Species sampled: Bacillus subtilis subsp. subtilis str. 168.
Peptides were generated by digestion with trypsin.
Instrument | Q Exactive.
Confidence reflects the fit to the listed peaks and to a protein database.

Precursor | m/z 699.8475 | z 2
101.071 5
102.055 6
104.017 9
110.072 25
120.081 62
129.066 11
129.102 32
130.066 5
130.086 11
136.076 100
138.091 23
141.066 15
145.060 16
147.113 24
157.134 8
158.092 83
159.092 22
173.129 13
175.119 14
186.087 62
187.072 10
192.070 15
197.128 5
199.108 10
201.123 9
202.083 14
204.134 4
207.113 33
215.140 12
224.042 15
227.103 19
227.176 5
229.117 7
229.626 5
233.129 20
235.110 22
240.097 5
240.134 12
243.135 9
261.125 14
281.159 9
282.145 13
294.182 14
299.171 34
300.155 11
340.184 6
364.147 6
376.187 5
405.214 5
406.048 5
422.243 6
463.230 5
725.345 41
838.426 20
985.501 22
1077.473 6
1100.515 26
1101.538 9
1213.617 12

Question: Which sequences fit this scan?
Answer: NALDFLSSEQFK
Chance of being right: 0.99
Lower-ranked matches: none

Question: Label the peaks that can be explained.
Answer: y1 = 147.113, y2 = 294.182, y3 = 422.243, y6 = 725.345, y7 = 838.426, y8 = 985.501, y9 = 1100.515, y10 = 1213.617, b2 = 186.087, b3 = 299.171, y1-H2O = 129.102, y1-NH3 = 130.086, y3-NH3 = 405.214, b3-H2O = 281.159, b3-NH3 = 282.145, a2 = 158.092, LS-CO internal = 173.129, LS internal = 201.123, LD internal = 229.117, ALD internal = 300.155, LDF internal = 376.187, Q immonium = 101.071, E immonium = 102.055, F immonium = 120.081

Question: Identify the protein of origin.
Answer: FMN-dependent NADPH-azoreductase (azr, O07529), residues 84 to 95.